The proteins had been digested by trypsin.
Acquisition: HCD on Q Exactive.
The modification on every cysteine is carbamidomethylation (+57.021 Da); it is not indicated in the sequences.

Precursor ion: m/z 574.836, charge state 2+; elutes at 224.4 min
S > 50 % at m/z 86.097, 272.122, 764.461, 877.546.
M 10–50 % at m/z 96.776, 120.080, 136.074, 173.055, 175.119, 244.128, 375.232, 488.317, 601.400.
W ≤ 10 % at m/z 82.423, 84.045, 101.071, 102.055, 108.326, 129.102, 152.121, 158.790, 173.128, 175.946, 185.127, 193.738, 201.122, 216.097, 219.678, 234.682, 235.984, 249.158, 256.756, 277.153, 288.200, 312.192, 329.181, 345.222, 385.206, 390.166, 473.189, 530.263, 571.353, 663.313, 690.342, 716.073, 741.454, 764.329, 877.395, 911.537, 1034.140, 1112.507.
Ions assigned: y1 (175.119), y2 (288.200), y3 (375.232), y4 (488.317), y5 (601.400), y6 (764.461), y7 (877.546), b2 (173.055), b3 (272.122), b4 (385.206), b5-H2O (530.263), a3 (244.128), int(LS-CO) (173.128), int(LS) (201.122), int(LY-CO) (249.158), int(LY) (277.153), imm. L/I (86.097), imm. Y (136.074)
Possible sequences:
1. DGVLYLLSLR (firm)
Modified residues: none | Calculated monoisotopic mass: 1147.6601 Da | Bonds covered: 8 of 9 | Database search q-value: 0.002 | Order taken from the database: D1-G2